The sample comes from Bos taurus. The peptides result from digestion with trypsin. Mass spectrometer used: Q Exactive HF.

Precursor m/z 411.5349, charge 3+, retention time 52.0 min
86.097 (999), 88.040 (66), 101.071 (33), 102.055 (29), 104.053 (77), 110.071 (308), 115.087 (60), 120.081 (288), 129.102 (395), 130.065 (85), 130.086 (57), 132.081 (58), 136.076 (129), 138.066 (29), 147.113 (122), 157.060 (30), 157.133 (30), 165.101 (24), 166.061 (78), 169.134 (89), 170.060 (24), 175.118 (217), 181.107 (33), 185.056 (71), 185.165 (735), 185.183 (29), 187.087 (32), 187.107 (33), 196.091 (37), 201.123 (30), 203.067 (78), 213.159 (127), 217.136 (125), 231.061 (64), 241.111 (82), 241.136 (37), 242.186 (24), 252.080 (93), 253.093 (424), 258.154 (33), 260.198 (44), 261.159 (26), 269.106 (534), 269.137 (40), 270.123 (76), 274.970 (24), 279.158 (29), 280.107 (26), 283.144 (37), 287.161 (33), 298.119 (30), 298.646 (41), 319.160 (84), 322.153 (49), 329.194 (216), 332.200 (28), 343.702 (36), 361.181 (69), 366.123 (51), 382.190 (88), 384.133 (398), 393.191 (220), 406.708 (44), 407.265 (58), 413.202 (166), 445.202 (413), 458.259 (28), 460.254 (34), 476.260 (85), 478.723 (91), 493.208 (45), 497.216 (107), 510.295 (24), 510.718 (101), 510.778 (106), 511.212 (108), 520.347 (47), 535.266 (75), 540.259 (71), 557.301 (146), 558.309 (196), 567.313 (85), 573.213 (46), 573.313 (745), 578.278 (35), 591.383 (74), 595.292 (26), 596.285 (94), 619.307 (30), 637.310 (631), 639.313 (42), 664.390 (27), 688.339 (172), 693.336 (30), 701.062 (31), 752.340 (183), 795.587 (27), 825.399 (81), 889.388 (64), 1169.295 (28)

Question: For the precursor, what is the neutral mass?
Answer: 1231.583 Da, obtained as 3 × (m/z − 1.00728).

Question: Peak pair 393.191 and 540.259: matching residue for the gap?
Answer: The match is phenylalanine (F): gap 147.068, residue mass 147.068.

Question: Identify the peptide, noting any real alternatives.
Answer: VIMHDPFAM(ox)R 0.99

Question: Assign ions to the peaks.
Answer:
* 86.10 = imm. L/I
* 88.04 = imm. D
* 104.05 = imm. M
* 110.07 = imm. H
* 120.08 = imm. F
* 175.12 = y1
* 185.17 = a2
* 213.16 = b2
* 241.11 = int MH-CO
* 241.14 = b4++
* 253.09 = int HD
* 258.15 = y2-CH4SO
* 269.11 = int MH
* 287.16 = y5-CH4SO++
* 298.65 = b5++
* 319.16 = y5++
* 322.15 = y2
* 329.19 = y3-CH4SO
* 382.19 = int IMH
* 384.13 = int MHD
* 393.19 = y3
* 413.20 = y7-CH4SO++
* 445.20 = y7++
* 476.26 = y4-CH4SO
* 478.72 = y8-CH4SO++
* 497.22 = int IMHD
* 510.72 = y8++
* 540.26 = y4
* 573.31 = y5-CH4SO
* 578.28 = b5-H2O
* 596.29 = b5
* 637.31 = y5
* 688.34 = y6-CH4SO
* 693.34 = b6
* 752.34 = y6
* 825.40 = y7-CH4SO
* 889.39 = y7